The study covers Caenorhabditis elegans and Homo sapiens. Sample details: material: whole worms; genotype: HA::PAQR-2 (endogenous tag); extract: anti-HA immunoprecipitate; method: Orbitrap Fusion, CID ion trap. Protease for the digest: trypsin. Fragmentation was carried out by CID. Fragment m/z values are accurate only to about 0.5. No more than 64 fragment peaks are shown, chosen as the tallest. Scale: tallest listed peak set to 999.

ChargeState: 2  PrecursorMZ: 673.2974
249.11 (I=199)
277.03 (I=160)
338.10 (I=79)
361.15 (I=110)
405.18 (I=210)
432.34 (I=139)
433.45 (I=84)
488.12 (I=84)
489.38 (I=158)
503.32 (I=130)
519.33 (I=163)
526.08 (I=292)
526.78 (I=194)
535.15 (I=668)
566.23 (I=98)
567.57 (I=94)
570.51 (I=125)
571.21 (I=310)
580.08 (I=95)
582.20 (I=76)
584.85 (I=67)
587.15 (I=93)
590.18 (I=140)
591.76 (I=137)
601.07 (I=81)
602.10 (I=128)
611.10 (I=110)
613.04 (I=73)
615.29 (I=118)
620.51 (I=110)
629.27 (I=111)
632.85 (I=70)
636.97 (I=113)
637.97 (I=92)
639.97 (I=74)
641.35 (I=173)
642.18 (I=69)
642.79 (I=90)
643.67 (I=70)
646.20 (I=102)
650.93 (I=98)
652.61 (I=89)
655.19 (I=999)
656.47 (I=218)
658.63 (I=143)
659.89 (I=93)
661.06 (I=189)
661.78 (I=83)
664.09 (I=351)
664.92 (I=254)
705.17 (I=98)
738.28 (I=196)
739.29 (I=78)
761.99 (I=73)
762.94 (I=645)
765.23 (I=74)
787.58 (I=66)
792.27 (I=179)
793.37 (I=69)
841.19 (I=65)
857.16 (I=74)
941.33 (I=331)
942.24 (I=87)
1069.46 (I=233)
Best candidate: YIQC[+45.9877]SDSAASVR [near certain, 99%]
Chemical formula: C54H88N16O20S2
Calculated mass: 1344.5802 Da
Mass error: +0.0 ppm
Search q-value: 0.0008
Protein's organism: Caenorhabditis elegans
Neutral mass: 1344.580 Da
Residues the ladder does not order: S10-R12
What each peak is:
361.15 → y3
432.34 → y4
503.32 → y5
590.18 → y6
705.17 → y7
792.27 → y8
941.33 → y9
1069.46 → y10
535.15 → y10++
591.76 → y11++
277.03 → b2
405.18 → b3
641.35 → b5
738.28 → b6-H2O
249.11 → a2
613.04 → a5
664.09 → precursor-H2O++
642.18 → b5 isotope
793.37 → y8 isotope
942.24 → y9 isotope